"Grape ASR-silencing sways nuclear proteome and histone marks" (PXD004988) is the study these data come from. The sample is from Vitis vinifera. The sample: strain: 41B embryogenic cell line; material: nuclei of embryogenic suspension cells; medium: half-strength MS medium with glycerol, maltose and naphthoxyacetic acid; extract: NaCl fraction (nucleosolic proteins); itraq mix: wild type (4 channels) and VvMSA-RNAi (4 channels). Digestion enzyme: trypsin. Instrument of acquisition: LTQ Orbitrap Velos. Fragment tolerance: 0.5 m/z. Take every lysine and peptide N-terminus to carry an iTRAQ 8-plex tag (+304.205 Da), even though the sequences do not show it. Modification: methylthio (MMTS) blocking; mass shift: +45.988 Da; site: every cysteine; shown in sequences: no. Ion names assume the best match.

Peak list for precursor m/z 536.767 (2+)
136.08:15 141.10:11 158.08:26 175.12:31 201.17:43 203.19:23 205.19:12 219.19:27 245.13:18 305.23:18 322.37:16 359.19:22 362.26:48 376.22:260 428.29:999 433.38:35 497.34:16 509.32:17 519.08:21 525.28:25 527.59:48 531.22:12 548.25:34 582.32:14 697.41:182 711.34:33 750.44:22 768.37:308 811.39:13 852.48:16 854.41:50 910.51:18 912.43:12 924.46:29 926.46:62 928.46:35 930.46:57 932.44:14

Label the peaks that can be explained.
y1 at 175.12, y4 at 376.22, y6 at 548.25, y7 at 711.34, b1 at 362.26, b2 at 525.28, b3 at 582.32, b4 at 697.41, b6 at 811.39, y1-NH3 at 158.08, y4-NH3 at 359.19, a2 at 497.34, immonium Y at 136.08

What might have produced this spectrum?
GYGDGGSR 99%